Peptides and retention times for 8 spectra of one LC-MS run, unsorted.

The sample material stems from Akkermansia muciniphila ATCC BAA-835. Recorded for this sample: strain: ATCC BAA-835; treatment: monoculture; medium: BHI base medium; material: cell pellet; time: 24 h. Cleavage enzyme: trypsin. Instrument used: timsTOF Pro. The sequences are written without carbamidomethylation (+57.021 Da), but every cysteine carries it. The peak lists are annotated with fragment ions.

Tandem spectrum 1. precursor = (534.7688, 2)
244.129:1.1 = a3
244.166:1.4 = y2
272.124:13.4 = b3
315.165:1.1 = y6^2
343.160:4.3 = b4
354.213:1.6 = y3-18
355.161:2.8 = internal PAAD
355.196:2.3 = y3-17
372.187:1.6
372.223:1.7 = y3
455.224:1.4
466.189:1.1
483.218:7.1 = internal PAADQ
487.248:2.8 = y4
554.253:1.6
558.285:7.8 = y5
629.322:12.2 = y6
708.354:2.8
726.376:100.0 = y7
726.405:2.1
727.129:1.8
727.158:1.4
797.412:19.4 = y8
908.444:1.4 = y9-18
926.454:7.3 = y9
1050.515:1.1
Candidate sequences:
- AAEAPAADQPK: 99%
RT (min): 6.9

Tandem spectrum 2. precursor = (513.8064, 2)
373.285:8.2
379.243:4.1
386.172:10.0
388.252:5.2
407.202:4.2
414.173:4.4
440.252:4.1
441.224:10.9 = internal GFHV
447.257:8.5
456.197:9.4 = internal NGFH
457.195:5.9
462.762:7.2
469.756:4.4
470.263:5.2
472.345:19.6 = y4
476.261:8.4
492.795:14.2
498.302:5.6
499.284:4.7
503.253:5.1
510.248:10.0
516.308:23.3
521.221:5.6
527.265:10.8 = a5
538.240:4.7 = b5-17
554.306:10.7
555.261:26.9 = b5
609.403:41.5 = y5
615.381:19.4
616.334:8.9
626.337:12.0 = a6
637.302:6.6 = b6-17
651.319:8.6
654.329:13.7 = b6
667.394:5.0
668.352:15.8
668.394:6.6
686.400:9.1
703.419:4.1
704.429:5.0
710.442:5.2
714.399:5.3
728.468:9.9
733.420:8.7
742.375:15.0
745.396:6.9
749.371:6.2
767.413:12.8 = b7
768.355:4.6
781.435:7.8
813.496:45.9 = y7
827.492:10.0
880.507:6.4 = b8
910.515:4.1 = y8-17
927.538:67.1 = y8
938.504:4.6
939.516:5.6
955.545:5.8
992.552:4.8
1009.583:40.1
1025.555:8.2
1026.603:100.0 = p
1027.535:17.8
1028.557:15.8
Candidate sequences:
- VNGFHVILK: 99%
RT (min): 15.2

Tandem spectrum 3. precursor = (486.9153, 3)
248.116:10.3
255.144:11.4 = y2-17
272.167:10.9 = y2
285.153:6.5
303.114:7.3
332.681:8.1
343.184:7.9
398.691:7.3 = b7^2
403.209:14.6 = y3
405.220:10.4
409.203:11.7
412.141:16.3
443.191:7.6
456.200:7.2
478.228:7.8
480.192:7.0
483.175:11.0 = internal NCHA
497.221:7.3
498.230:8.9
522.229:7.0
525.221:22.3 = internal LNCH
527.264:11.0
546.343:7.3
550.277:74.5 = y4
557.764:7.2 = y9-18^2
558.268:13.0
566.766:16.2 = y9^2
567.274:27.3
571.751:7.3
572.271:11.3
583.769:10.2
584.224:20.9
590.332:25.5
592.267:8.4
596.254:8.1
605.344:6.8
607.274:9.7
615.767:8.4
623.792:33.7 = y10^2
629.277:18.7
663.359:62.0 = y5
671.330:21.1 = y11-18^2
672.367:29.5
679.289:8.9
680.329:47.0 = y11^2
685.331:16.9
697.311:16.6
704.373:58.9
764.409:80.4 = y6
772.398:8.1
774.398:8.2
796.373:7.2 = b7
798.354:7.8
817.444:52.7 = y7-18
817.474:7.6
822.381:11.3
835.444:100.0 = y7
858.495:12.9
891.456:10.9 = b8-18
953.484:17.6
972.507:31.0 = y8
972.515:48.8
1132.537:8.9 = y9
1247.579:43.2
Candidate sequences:
- VLNCHATIFMPR: 99%
RT (min): 16.1

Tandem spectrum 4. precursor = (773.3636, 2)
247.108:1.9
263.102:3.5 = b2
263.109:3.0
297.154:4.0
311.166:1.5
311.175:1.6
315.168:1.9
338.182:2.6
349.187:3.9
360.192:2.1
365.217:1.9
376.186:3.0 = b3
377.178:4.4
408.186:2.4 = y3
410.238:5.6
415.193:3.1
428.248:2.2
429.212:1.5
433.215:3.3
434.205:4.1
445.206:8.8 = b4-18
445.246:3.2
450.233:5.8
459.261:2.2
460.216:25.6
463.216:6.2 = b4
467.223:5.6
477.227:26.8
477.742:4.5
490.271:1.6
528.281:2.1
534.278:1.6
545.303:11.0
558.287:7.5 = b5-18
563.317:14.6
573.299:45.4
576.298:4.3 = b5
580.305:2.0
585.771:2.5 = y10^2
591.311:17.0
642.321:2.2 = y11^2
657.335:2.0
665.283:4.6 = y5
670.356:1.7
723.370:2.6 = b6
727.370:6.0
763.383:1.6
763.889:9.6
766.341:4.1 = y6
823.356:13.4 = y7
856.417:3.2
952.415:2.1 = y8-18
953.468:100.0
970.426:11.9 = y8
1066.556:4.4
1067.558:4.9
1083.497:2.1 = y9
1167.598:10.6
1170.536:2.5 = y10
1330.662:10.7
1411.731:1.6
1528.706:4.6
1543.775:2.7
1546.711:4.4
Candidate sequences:
- DFLSLFGTQENM[Oxidation]K: 99%
Probable second peptide in the scan: GGVYTIPEFLEYR/2 at m/z 772.39, with y2 338.182, b4 377.178, y3 467.223, y4 580.305, b6 591.311, y5 727.370, y6 856.417, y7 953.468, y8 1066.556, y9 1167.598, y10 1330.662
RT (min): 23.2

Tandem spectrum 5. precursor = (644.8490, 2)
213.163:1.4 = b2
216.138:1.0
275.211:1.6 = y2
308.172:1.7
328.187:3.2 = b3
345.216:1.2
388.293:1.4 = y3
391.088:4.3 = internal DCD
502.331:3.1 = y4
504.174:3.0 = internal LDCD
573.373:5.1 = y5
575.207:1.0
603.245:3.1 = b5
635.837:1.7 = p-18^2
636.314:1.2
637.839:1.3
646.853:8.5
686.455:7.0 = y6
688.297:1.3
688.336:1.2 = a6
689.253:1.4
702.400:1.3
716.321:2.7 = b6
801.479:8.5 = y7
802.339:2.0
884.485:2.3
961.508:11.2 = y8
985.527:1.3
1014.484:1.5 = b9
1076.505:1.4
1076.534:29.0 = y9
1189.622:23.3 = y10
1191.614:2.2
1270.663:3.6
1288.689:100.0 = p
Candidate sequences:
- VLDCDIANLKK: 99%
RT (min): 12.8

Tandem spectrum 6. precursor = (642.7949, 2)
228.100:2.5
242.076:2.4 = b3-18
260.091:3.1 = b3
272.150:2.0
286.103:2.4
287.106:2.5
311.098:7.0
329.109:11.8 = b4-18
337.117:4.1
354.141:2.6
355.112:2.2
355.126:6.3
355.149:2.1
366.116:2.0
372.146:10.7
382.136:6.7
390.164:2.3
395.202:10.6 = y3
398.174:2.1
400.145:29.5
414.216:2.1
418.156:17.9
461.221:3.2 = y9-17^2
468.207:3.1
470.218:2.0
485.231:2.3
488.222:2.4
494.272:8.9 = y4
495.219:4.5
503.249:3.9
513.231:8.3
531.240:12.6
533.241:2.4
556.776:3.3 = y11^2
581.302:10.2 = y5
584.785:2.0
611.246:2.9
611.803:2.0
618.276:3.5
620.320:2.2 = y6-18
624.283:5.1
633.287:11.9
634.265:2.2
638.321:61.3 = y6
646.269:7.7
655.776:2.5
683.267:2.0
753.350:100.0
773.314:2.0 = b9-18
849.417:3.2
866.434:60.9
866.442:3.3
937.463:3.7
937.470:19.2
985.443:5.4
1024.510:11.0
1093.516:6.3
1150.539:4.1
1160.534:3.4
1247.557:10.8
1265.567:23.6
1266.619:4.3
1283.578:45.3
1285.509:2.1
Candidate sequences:
- DGSSSVNGSVGYR: 99%
RT (min): 11.9

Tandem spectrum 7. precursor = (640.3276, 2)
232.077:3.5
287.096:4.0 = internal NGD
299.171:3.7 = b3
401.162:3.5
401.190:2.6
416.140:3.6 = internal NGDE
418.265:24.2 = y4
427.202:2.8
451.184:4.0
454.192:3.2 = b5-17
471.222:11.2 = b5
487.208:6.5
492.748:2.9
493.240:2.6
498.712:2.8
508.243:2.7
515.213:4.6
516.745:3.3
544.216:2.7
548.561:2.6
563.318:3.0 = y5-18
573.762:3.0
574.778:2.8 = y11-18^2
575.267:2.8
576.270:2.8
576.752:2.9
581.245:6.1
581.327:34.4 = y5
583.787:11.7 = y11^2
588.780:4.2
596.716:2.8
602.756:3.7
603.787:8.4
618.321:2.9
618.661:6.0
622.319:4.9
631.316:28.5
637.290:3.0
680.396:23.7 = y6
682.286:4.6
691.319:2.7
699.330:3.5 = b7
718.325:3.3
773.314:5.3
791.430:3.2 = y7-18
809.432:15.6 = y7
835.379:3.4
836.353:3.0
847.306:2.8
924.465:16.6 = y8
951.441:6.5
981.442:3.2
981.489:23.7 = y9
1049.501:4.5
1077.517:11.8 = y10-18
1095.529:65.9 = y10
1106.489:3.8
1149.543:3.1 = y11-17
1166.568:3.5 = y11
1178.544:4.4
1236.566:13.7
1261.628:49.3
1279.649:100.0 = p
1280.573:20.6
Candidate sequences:
- LANGDEVYGTLK: 99%
RT (min): 13.4

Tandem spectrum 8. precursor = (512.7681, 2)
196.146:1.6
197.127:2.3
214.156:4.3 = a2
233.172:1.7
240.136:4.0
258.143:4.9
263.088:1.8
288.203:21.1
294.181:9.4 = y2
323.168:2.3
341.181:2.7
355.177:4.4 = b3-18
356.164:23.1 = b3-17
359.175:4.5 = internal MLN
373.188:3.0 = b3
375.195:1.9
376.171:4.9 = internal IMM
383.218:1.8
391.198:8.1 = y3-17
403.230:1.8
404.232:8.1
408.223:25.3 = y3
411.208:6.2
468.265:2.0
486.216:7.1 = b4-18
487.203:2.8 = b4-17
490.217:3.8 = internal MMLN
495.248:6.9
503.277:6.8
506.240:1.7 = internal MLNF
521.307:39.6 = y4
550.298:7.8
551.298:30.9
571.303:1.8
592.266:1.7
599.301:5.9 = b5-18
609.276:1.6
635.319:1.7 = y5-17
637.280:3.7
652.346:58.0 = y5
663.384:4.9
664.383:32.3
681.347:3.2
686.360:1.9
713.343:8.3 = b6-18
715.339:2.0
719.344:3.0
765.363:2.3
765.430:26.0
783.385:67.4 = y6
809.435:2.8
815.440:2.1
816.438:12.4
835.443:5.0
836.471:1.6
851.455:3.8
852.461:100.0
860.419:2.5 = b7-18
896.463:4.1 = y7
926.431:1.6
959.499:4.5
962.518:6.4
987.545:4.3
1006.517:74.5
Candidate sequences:
- QIMMLNFK: 99%
Probable second peptide in the scan: AVSTLFDLR/2 at m/z 511.29, with b3 258.143, y2 288.203, y3 403.230, y4 550.298, y5 663.384, y7 851.455
RT (min): 20.1